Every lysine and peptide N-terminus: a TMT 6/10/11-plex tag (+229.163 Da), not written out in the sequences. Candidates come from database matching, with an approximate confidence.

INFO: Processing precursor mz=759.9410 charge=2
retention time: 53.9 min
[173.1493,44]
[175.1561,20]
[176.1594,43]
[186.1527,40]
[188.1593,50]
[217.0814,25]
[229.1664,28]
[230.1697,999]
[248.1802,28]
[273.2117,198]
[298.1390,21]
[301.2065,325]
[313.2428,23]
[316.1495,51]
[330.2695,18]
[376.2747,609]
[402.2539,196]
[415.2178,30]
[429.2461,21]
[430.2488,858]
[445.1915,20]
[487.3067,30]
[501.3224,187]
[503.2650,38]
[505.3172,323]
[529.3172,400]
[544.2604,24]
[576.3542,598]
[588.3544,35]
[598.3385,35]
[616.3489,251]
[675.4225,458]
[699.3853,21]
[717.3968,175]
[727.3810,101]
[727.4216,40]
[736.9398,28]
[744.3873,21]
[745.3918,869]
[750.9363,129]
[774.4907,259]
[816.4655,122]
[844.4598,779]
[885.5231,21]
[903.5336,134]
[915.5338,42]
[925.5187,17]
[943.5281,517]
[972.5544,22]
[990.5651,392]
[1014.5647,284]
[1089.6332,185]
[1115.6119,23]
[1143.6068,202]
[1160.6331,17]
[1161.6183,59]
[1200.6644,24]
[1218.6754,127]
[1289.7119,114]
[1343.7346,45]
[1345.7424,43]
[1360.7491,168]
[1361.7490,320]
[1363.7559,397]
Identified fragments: 376.2747 = y1, 505.3172 = y2, 576.3542 = y3, 675.4225 = y4, 774.4907 = y5, 903.5336 = y6, 990.5651 = y7, 1089.6332 = y8, 1218.6754 = y9, 301.2065 = b1, 430.2488 = b2, 529.3172 = b3, 616.3489 = b4, 745.3918 = b5, 844.4598 = b6, 943.5281 = b7, 1014.5647 = b8, 1143.6068 = b9, 487.3067 = y2-H2O, 885.5231 = y6-H2O, 972.5544 = y7-H2O, 1200.6644 = y9-H2O, 598.3385 = b4-H2O, 727.3810 = b5-H2O, 925.5187 = b7-H2O, 273.2117 = a1, 402.2539 = a2, 501.3224 = a3, 588.3544 = a4, 717.3968 = a5, 816.4655 = a6, 915.5338 = a7, 1115.6119 = a9, 750.9363 = prec-H2O 2+, 217.0814 = internal-SE, 298.1390 = internal-EVS-H2O, 316.1495 = internal-EVS, 415.2178 = internal-VSEV, 445.1915 = internal-EVSE, 230.1697 = whole tag
Sequence: AEVSEVVAEK
Certainty: 99%
Formula: C61[13C]8H117N13[15N]2O22; Calculated mass: 1517.8707 Da; Precursor mass error: -2.1 ppm; Explained intensity: 86%; Backbone bonds with an ion: 9 of 9; Species: Drosophila melanogaster; Measured neutral mass: 1517.867 Da; Order not fixed by the main ion series: none

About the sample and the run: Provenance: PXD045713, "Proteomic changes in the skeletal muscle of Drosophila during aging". The specimen is from Drosophila melanogaster. The sample: run type: fraction series; strain: w1118; material: thorax (skeletal muscle), male; mixed conditions: age 1 week and 8 weeks; fraction: 3. Proteolysis: trypsin. MS/MS on Orbitrap Fusion, fragmentation by HCD.